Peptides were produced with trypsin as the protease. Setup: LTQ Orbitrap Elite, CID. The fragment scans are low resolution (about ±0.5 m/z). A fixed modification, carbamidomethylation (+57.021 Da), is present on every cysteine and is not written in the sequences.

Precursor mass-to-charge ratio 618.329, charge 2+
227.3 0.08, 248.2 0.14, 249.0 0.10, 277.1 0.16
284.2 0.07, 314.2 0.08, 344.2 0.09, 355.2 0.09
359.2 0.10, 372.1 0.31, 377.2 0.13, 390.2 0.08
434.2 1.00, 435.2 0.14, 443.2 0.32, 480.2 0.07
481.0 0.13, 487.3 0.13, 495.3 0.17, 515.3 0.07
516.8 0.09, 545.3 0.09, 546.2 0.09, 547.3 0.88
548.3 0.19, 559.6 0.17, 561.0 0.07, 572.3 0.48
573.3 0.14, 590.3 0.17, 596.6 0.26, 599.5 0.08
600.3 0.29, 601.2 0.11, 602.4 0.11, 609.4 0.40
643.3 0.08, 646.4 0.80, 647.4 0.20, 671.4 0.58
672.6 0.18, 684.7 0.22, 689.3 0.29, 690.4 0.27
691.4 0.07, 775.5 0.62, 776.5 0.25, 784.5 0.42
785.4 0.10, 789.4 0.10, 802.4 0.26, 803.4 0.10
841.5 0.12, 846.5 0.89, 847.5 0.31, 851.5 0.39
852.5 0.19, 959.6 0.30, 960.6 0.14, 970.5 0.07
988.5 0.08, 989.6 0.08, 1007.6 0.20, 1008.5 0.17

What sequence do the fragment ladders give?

With m/z 618.329 and charge 2+, the precursor has a neutral mass of 1234.643 Da.

We read the y series from the C-terminus, starting from water plus a proton (19.018):
y2 248.2: +229.2 = maybe D + N, or K/Q + T; order not shown
y3 377.2: +129.0 = E
y4 434.2: +57.0 = G
y5 547.3: +113.1 = L/I
y6 646.4: +99.1 = V
y7 775.5: +129.1 = E
y8 846.5: +71.0 = A
y9 959.6: +113.1 = L/I
From: last y ion; to: whole peptide (MH+); difference: 276.1 = maybe E + F, or E + M(+15.99), or L/I + Y; order not shown

b ions, from the N-terminus, starting at a proton (1.007):
b2 277.1: +276.1 = maybe E + F, or E + M(+15.99), or L/I + Y; order not shown
b3 390.2: +113.1 = L/I
b5 590.3: +200.1 = maybe A + E, or L/I + S, or T + V; order not shown
b6 689.3: +99.0 = V
b7 802.4: +113.1 = L/I
b? 988.5: +186.1 = maybe W, or A + D, or E + G, or S + V; order not shown
What is left from the last b ion to MH+ less water: 229.1 = maybe D + N, or K/Q + T; order not shown

That gives <gap 276.1>LAEVLGE<gap 229.2>; these steps do not settle the rest. Mass does not tell L from I, so L stands for either.

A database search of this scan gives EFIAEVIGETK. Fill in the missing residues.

The gap of 276.1 is EF, calculated 276.111.
The gap of 229.2 is TK, calculated 229.143.
The whole peptide comes to 1234.645 Da, against 1234.643 measured.

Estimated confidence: very strong
Peak labels: [(248.2, "y2"), (277.1, "b2"), (359.2, "y3-H2O"), (372.1, "b3-H2O"), (377.2, "y3"), (390.2, "b3"), (434.2, "y4"), (435.2, "y4 13C"), (443.2, "b4-H2O"), (480.2, "y9++"), (547.3, "y5"), (548.3, "y5 13C"), (572.3, "b5-H2O"), (573.3, "b5-H2O 13C"), (590.3, "b5"), (609.4, "precursor-H2O++"), (646.4, "y6"), (647.4, "y6 13C"), (671.4, "b6-H2O"), (672.6, "b6-H2O 13C"), (689.3, "b6"), (775.5, "y7"), (776.5, "y7 13C"), (784.5, "b7-H2O"), (785.4, "b7-H2O 13C"), (802.4, "b7"), (803.4, "b7 13C"), (841.5, "b8-H2O"), (846.5, "y8"), (847.5, "y8 13C"), (959.6, "y9"), (960.6, "y9 13C"), (970.5, "b9-H2O"), (988.5, "b9")]